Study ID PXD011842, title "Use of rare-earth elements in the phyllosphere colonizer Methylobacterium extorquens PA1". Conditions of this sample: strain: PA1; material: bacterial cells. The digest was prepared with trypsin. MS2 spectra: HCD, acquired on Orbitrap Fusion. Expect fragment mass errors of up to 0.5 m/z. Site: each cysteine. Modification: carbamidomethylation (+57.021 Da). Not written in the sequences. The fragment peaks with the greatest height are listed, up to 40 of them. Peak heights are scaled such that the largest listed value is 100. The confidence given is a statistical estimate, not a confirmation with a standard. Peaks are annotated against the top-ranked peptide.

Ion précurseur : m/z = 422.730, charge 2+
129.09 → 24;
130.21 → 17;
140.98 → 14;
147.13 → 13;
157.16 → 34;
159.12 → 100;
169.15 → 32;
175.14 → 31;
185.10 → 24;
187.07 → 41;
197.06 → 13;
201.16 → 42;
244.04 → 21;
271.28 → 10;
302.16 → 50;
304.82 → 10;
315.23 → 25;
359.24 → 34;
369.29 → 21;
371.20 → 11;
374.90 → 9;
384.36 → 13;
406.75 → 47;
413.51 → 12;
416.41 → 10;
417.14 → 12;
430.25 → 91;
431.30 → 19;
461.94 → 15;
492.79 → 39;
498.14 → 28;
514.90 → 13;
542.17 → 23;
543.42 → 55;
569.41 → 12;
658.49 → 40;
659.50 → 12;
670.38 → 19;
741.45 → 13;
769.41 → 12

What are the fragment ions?
175.14 y1; 359.24 y3; 430.25 y4; 543.42 y5; 658.49 y6; 187.07 b2; 302.16 b3; 670.38 b7; 157.16 y1-H2O; 271.28 y2-NH3; 169.15 b2-H2O; 159.12 a2; 431.30 y4 M+1; 659.50 y6 M+1

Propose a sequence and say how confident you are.
#1 DADIAALR (prob. 99%)

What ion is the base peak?
The ion observed at m/z 159.12 is a2. It represents the first 2 residues (DA), charge 1+, minus CO.

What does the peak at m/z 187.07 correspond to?
m/z 187.07 corresponds to b2, i.e. the first 2 residues (DA), charge 1+.

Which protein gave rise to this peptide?
Pyridoxine 5'-phosphate synthase (pdxJ, A0A2N9AS72), residues 55 to 62.

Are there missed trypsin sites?
Missed sites: 0.